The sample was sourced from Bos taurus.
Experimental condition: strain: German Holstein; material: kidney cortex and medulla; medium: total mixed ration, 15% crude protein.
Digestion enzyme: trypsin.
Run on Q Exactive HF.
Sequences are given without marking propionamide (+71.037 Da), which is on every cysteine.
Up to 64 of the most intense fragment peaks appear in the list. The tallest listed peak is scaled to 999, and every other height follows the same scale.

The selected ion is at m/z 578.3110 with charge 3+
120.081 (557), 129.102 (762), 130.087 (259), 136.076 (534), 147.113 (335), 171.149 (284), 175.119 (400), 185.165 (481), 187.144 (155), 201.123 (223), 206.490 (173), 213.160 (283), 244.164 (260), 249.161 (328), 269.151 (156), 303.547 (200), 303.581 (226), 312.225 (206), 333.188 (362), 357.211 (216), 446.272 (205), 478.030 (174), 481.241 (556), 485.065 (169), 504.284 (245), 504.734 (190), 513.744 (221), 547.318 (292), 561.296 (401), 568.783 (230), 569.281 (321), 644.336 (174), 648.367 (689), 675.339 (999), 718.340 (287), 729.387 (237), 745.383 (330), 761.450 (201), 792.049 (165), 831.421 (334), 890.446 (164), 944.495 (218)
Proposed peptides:
1. KVEFPQDQLTTLTGR: firm
PTMs: none
Calculated monoisotopic mass: 1731.9155 Da
Matched intensity: 27%
Cleavages seen: 9 of 14
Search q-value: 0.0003
Protein's organism: Bos taurus
Peptide ends: one end was not made by the enzyme
Order taken from the database: K1-E3, P5-Q6, D7-Q8, T13-G14
Explained peaks:
120.081  Imm-F
175.119  y1
333.188  y3
357.211  b3
446.272  y4
504.284  b4
547.318  y5
644.336  b11 2+
648.367  y6
729.387  b6
761.450  y7